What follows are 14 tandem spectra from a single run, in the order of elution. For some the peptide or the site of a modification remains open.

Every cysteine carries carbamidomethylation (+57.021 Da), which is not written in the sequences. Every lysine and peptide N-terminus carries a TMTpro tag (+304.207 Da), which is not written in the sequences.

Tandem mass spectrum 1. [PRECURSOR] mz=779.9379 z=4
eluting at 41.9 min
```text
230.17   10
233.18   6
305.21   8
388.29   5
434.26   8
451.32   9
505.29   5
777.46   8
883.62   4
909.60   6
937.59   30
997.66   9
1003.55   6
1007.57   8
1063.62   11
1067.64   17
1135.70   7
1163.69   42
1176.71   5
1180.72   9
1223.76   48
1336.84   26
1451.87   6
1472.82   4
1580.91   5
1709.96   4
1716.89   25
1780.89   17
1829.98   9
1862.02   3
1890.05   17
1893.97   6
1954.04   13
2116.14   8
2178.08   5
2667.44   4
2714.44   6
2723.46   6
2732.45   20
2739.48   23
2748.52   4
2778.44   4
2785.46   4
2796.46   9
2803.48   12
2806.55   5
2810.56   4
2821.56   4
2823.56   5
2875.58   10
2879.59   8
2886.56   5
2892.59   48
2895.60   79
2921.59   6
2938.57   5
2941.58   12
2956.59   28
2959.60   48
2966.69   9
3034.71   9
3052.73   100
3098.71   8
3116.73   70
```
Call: EAKPEPM[Oxidation]EEDLPENKK - 0.99
Matched intensity: 40% | Source protein: Stress-induced-phosphoprotein 1 (Stip1, O35814)
Ion assignments:
mz,ion
305.21,whole tag
434.26,b1+
451.32,y1+
505.29,b2+
883.62,y2+
909.60,a3+
937.59,b3+
997.66,y3+
1135.70,a5+
1163.69,b5+
1223.76,y5+
1336.84,y6+
1451.87,y7+
1472.82,b8-CH4SO+
1580.91,y8+
1709.96,y9+
1716.89,b10-CH4SO+
1780.89,b10+
1829.98,b11-CH4SO+
1890.05,y11-CH4SO+
1893.97,b11+
1954.04,y11+
2116.14,y13-CH4SO+
3116.73,p+

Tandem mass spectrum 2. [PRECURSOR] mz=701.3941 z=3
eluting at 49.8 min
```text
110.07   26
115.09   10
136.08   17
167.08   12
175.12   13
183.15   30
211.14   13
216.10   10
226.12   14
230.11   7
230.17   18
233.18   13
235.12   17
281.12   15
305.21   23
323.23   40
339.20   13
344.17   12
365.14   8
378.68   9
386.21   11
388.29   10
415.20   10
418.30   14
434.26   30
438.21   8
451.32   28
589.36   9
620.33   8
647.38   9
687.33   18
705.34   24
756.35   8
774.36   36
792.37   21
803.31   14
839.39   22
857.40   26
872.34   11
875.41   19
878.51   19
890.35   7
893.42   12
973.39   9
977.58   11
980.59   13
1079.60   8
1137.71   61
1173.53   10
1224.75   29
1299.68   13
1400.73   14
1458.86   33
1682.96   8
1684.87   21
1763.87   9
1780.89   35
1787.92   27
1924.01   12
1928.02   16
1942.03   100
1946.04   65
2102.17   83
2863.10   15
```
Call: IGNLTGYCTKPNR - 0.90
Matched intensity: 18%
Ion assignments:
mz,ion
136.08,imm. Y
175.12,y1+
305.21,whole tag
386.21,y3+
418.30,b1+
589.36,b3+
1079.60,y6+
1299.68,y8+
1400.73,y9+
1684.87,y12+
2102.17,p+

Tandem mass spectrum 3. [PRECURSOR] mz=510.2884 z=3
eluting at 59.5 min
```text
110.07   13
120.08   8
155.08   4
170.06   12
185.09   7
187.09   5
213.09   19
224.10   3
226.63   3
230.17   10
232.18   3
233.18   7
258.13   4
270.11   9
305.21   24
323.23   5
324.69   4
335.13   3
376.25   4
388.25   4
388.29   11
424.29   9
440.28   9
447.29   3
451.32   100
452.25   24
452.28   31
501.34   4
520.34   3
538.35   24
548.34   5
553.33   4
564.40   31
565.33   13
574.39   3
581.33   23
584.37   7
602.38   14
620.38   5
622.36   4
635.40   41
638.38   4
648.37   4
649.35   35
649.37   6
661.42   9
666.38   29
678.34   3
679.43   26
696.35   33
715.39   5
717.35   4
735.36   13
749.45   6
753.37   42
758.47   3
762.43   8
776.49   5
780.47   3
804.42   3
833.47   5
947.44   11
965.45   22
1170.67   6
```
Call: FEDGPDLK - 0.99
Matched intensity: 54% | Source protein: Sorting nexin 7 (Snx7, F7EXP7)
Ion assignments:
mz,ion
120.08,imm. F
155.08,internal GP
185.09,internal PD-CO
213.09,internal PD
270.11,internal DGP
305.21,whole tag
424.29,a1+
451.32,y1+
452.28,b1+
553.33,a2+
564.40,y2+
581.33,b2+
661.42,y3-H2O+
678.34,b3-H2O+
679.43,y3+
696.35,b3+
735.36,b4-H2O+
753.37,b4+
758.47,y4-H2O+
776.49,y4+
947.44,b6-H2O+
965.45,b6+

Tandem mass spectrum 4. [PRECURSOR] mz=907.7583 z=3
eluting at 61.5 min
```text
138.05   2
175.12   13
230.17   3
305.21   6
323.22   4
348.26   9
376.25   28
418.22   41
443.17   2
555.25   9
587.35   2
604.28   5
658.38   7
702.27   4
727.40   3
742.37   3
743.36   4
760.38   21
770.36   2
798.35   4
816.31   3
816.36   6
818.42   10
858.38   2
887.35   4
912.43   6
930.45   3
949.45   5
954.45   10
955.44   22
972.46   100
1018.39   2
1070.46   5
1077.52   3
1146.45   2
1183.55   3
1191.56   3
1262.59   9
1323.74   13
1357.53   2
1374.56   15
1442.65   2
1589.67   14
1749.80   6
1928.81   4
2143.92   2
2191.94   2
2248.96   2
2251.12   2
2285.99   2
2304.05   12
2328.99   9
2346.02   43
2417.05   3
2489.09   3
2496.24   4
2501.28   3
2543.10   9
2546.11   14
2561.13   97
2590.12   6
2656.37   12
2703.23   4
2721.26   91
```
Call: APGGACMQNAMQLDPDRADGWR - 0.99
Matched intensity: 65% | Source protein: ADP-ribosylhydrolase ARH1 (Adprh, Q02589)
Ion assignments:
mz,ion
175.12,y1+
305.21,whole tag
348.26,a1+
376.25,b1+
418.22,y3+
443.17,internal PGGAC
555.25,internal PDRAD
587.35,b4+
604.28,y5+
658.38,b5+
742.37,y6-H2O+
743.36,y6-NH3+
760.38,y6+
818.42,b6+
858.38,y7-NH3+
949.45,b7+
954.45,y8-H2O+
955.44,y8-NH3+
972.46,y8+
1070.46,y9-NH3+
1077.52,b8+
1183.55,y10-NH3+
1191.56,b9+
1262.59,b10+
1442.65,y12-NH3+
1749.80,b14+
2191.94,y19+
2248.96,y20+
2304.05,b19+
2328.99,y21-NH3+
2346.02,y21+
2721.26,p+

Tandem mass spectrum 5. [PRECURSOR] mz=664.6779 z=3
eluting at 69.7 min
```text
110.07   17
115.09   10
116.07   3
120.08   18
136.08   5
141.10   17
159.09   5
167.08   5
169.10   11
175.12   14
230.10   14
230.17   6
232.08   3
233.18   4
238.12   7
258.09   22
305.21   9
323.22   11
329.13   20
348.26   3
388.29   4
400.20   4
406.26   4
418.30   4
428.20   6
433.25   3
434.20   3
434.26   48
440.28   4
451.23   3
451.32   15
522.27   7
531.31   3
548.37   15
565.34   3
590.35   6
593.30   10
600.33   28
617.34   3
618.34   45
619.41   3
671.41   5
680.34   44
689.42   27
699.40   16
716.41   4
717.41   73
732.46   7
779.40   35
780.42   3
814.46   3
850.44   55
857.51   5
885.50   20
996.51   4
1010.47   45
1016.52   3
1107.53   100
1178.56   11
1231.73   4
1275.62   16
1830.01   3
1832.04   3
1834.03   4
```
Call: EPSVPAPCAVSAAFER - 0.99
Matched intensity: 82% | Source protein: La ribonucleoprotein 4B (Larp4b, A0A8I6AUI4)
Ion assignments:
mz,ion
120.08,imm. F
141.10,internal PA-CO
169.10,internal PA
175.12,y1+
230.10,internal PC-CO
232.08,internal CA
258.09,internal PC
305.21,whole tag
329.13,internal APC
406.26,a1+
428.20,internal PCAV
434.20,y3-NH3+
434.26,b1+
451.23,y3+
522.27,y4+
531.31,b2+
590.35,a3+
593.30,y5+
600.33,b3-H2O+
618.34,b3+
680.34,y6+
689.42,a4+
699.40,b4-H2O+
717.41,b4+
779.40,y7+
814.46,b5+
850.44,y8+
857.51,a6+
885.50,b6+
996.51,p++
1010.47,y9+
1107.53,y10+
1178.56,y11+
1275.62,y12+

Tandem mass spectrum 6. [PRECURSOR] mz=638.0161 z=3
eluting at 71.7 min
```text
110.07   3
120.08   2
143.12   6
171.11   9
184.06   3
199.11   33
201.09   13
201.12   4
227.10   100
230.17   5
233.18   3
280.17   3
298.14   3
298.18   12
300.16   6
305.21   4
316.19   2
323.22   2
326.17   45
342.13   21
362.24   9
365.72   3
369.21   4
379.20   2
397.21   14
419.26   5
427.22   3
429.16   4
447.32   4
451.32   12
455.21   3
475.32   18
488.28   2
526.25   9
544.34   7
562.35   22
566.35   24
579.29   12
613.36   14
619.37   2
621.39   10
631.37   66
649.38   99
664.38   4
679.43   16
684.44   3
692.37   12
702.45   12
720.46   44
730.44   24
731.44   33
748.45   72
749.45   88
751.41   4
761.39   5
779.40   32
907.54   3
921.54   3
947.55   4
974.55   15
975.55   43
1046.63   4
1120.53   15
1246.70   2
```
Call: NCLSPEDIIDK - 0.90
Matched intensity: 14% | Source protein: Trafficking protein particle complex subunit 9 (Trappc9, E9PU02)
Ion assignments:
mz,ion
305.21,whole tag
419.26,b1+
451.32,y1+
566.35,y2+
579.29,b2+
664.38,a3+
679.43,y3+
692.37,b3+
751.41,a4+
761.39,b4-H2O+
779.40,b4+
907.54,y5+
1120.53,b7+

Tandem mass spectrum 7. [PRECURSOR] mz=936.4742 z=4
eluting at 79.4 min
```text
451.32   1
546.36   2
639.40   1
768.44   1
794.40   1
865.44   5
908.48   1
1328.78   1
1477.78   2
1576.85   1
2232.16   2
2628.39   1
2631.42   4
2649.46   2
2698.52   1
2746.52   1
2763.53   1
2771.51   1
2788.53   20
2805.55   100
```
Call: LQPEGASAQDASQPLESQTSLMCLQESTK - 0.60
Ion assignments:
mz,ion
451.32,y1+
546.36,b2+
639.40,y3+
768.44,y4+
865.44,y12++

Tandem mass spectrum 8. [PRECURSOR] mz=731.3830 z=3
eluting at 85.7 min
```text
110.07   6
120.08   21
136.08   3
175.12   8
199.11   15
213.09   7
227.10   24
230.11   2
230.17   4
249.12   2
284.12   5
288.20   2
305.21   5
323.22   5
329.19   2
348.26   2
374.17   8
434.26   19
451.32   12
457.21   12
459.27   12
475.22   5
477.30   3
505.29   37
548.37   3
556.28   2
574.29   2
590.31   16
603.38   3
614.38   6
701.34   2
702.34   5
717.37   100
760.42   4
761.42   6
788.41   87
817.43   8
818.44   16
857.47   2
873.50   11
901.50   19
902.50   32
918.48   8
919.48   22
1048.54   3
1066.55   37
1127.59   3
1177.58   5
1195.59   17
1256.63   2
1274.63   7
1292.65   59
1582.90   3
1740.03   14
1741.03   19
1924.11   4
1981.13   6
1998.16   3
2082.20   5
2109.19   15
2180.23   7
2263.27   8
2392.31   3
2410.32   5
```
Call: EAPDALPEFTVQMGNLR - 0.99
Matched intensity: 55% | Source protein: Plexin-B1 (Plxnb1, D3ZDX5)
Ion assignments:
mz,ion
120.08,imm. F
175.12,y1+
199.11,internal PE-CO
213.09,internal PD
227.10,internal PE
249.12,internal FT
284.12,internal APD
288.20,y2+
305.21,whole tag
374.17,internal PEF
434.26,b1+
459.27,y4+
475.22,internal PEFT
477.30,a2+
505.29,b2+
574.29,internal PEFTV
590.31,y5+
701.34,y6-NH3+
702.34,internal PEFTVQ
717.37,b4+
760.42,a5+
788.41,b5+
817.43,y7+
873.50,a6+
901.50,b6+
918.48,y8+
1127.59,b8+

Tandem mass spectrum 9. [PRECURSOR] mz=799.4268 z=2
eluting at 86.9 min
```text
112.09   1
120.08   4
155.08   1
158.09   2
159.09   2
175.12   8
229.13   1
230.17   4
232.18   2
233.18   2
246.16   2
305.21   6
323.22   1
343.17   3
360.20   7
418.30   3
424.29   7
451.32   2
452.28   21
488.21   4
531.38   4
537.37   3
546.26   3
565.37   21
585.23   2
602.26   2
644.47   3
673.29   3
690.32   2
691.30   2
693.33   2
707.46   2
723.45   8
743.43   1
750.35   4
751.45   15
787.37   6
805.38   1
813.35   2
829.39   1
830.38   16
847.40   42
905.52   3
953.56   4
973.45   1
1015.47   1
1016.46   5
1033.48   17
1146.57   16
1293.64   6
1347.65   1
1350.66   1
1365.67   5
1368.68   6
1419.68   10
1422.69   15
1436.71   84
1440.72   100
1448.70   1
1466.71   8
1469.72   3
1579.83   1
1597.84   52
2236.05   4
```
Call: FLWPGFGENAR - 0.99
Matched intensity: 48%
Ion assignments:
mz,ion
112.09,imm. R-NH3
120.08,imm. F
158.09,y1-NH3+
159.09,imm. W
175.12,y1+
229.13,y2-NH3+
246.16,y2+
305.21,whole tag
343.17,y3-NH3+
360.20,y3+
424.29,a1+
452.28,b1+
488.21,internal PGFGE
537.37,a2+
546.26,y5+
565.37,b2+
602.26,internal PGFGEN
693.33,y6+
723.45,a3+
750.35,y7+
751.45,b3+
829.39,y8-H2O+
830.38,y8-NH3+
847.40,y8+
905.52,b5+
1015.47,y9-H2O+
1016.46,y9-NH3+
1033.48,y9+
1146.57,y10+
1597.84,p+

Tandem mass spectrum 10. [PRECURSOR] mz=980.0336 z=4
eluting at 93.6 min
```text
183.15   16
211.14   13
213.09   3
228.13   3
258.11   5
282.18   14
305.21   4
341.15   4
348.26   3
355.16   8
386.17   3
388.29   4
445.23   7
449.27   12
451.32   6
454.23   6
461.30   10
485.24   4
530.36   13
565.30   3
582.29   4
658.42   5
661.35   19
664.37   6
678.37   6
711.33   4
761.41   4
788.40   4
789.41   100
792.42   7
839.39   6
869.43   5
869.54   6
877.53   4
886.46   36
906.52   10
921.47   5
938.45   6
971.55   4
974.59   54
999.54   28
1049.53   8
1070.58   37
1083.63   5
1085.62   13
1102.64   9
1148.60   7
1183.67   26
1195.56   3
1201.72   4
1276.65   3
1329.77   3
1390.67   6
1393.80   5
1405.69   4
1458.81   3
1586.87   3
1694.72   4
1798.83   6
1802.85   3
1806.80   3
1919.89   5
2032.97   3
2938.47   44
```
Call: GSPDQPLALPLPEQVQEQVQEQVQPKPLES - 0.99
Matched intensity: 75% | Source protein: Apolipoprotein A-IV (Apoa4, P02651)
Ion assignments:
mz,ion
183.15,internal PL-CO
211.14,internal PL
213.09,internal PD
228.13,internal QV
258.11,internal EQ
282.18,internal PLA
305.21,whole tag
341.15,internal PDQ
355.16,internal PEQ
386.17,internal QEQ
445.23,y4+
449.27,b2+
454.23,internal DQPL
485.24,internal EQVQ
530.36,internal PK
565.30,internal PLPEQ
582.29,internal PEQVQ
658.42,internal QPK
661.35,b4+
664.37,internal PLPEQV
711.33,internal PEQVQE
761.41,a5+
789.41,b5+
869.43,b6-NH3+
869.54,internal PKPLE
877.53,y5+
886.46,b6+
971.55,a7+
974.59,y6+
999.54,b7+
1070.58,b8+
1085.62,y7-NH3+
1102.64,y7+
1183.67,b9+
1201.72,y8+
1329.77,y9+
1393.80,b11+
1458.81,y10+
1586.87,y11+

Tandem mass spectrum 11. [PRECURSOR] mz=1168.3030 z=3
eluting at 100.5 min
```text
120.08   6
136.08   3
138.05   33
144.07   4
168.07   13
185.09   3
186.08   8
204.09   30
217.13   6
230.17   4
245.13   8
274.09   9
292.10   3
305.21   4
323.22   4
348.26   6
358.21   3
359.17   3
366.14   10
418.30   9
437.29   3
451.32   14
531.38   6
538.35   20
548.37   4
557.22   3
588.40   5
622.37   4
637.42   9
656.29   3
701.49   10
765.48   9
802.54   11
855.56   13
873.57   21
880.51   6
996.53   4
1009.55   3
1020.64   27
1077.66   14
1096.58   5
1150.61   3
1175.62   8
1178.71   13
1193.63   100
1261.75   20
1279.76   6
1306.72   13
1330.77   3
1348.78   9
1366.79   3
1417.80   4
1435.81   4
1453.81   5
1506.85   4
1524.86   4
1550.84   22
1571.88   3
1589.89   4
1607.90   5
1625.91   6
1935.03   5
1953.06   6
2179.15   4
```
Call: LLGLTAFGTTSSATVNNPFLPSEDQVSK - 0.99
Matched intensity: 74% | Source protein: Dual E2 ubiquitin-conjugating enzyme/E3 ubiquitin-protein ligase BIRC6 (Birc6, A0A0G2JZ53)
Ion assignments:
mz,ion
120.08,imm. F
185.09,internal PS
217.13,internal PF-CO
245.13,internal PF
305.21,whole tag
358.21,internal PFL
359.17,internal NPF
418.30,b1+
451.32,y1+
531.38,b2+
538.35,y2+
557.22,internal PSEDQ
588.40,b3+
637.42,y3+
656.29,internal PSEDQV
701.49,b4+
765.48,y4+
802.54,b5+
855.56,b6-H2O+
873.57,b6+
880.51,y5+
1009.55,y6+
1020.64,b7+
1077.66,b8+
1096.58,y7+
1175.62,y8-H2O+
1178.71,b9+
1193.63,y8+
1261.75,b10-H2O+
1279.76,b10+
1306.72,y9+
1348.78,b11-H2O+
1366.79,b11+
1435.81,b12-H2O+
1453.81,b12+
1506.85,b13-H2O+
1524.86,b13+
1550.84,y11+
1607.90,b14-H2O+
1625.91,b14+
1935.03,b17-H2O+
1953.06,b17+

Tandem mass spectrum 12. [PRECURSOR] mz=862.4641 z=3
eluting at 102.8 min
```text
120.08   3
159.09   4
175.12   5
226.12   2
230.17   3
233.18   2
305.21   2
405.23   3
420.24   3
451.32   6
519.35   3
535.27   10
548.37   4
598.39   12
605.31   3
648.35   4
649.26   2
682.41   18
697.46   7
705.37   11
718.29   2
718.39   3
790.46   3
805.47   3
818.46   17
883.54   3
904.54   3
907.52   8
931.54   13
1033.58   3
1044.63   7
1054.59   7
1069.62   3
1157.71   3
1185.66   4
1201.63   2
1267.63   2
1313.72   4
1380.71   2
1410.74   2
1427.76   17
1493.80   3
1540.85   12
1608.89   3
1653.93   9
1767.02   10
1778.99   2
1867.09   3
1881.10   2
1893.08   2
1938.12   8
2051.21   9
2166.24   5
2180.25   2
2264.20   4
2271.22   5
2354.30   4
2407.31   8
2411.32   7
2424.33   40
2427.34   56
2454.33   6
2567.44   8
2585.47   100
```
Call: TLYPQFM[Oxidation]ESVWWVFK - 0.90
Matched intensity: 15% | Source protein: Isoleucine--tRNA ligase, cytoplasmic (Iars1, F1LS86)
Ion assignments:
mz,ion
120.08,imm. F
159.09,imm. W
305.21,whole tag
451.32,y1+
519.35,b2+
598.39,y2+
682.41,b3+
697.46,y3+
883.54,y4+
907.52,b5+
1054.59,b6+
1069.62,y5+
1201.63,b7+

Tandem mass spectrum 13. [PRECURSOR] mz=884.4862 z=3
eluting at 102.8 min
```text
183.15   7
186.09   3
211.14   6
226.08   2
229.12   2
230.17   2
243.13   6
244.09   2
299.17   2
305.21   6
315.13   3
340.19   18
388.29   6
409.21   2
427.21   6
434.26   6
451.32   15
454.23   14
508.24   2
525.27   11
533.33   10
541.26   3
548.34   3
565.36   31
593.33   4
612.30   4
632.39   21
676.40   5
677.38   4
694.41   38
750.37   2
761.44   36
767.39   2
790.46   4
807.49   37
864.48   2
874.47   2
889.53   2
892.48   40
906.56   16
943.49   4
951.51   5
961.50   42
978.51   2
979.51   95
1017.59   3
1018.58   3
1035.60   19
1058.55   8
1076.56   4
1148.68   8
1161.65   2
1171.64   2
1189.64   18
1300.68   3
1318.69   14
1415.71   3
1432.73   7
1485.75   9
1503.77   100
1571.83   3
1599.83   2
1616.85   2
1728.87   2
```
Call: EVVEMSPLENAIEVLENK - 0.99
Matched intensity: 95% | Source protein: Dedicator of cytokinesis protein 4 (Dock4, A0A8I5ZNR8)
Ion assignments:
mz,ion
183.15,internal PL-CO
186.09,internal NA
211.14,internal PL
226.08,internal EN-H2O
229.12,internal VE
243.13,internal LE
244.09,internal EN
299.17,internal NAI
305.21,whole tag
315.13,internal ENA
340.19,internal PLE
434.26,b1+
451.32,y1+
454.23,internal PLEN
525.27,internal PLENA
533.33,b2+
548.34,y2-NH3+
565.36,y2+
632.39,b3+
676.40,y3-H2O+
677.38,y3-NH3+
694.41,y3+
761.44,b4+
790.46,y4-NH3+
807.49,y4+
864.48,a5+
874.47,b5-H2O+
889.53,y5-NH3+
892.48,b5+
906.56,y5+
951.51,a6+
961.50,b6-H2O+
979.51,b6+
1017.59,y6-H2O+
1018.58,y6-NH3+
1035.60,y6+
1058.55,b7-H2O+
1076.56,b7+
1148.68,y7+
1161.65,a8+
1171.64,b8-H2O+
1189.64,b8+
1300.68,b9-H2O+
1318.69,b9+
1415.71,b10-NH3+
1432.73,b10+
1485.75,b11-H2O+
1503.77,b11+
1599.83,b12-NH3+
1616.85,b12+
1728.87,b13-NH3+

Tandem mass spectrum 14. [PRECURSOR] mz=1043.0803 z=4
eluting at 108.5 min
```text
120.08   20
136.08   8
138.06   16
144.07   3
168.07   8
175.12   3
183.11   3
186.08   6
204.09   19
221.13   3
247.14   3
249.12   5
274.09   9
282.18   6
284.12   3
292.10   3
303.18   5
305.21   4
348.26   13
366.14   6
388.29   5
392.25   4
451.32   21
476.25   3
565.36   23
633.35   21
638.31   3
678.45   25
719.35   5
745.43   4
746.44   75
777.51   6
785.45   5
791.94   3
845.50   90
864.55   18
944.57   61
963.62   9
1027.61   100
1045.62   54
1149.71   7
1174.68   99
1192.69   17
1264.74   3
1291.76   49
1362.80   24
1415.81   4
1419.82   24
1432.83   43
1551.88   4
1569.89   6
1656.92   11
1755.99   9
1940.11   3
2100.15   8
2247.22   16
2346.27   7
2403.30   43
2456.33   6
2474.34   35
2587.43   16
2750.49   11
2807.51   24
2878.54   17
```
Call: AEQLVVTFVAGYIAGVFCAIVSHPADSVVSVLNK - 0.99
Matched intensity: 90% | Source protein: Solute carrier family 25 member 3 (Slc25a3, P16036)
Ion assignments:
mz,ion
120.08,imm. F
136.08,imm. Y
221.13,internal TF-CO
247.14,internal FV
249.12,internal TF
284.12,internal PAD
305.21,whole tag
348.26,a1+
451.32,y1+
565.36,y2+
633.35,b3+
678.45,y3+
746.44,b4+
777.51,y4+
785.45,y12++
845.50,b5+
864.55,y5+
944.57,b6+
963.62,y6+
1027.61,b7-H2O+
1045.62,b7+
1149.71,y8+
1174.68,b8-H2O+
1192.69,b8+
1264.74,y9+
1291.76,b9+
1362.80,b10+
1415.81,y11-NH3+
1419.82,b11+
1432.83,y11+
1551.88,y12-H2O+
1569.89,y12+
1656.92,y13+
1755.99,y14+
1940.11,y16+
2100.15,y17+
2247.22,y18+
2346.27,y19+
2403.30,y20+
2456.33,y21-H2O+
2474.34,y21+
2587.43,y22+
2750.49,y23+
2807.51,y24+
2878.54,y25+

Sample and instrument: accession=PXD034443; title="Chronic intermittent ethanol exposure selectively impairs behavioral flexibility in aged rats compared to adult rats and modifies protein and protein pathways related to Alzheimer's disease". The biological source of the sample is Rattus norvegicus. The peptides come from proteins digested with trypsin. These spectra were measured on Q Exactive HF.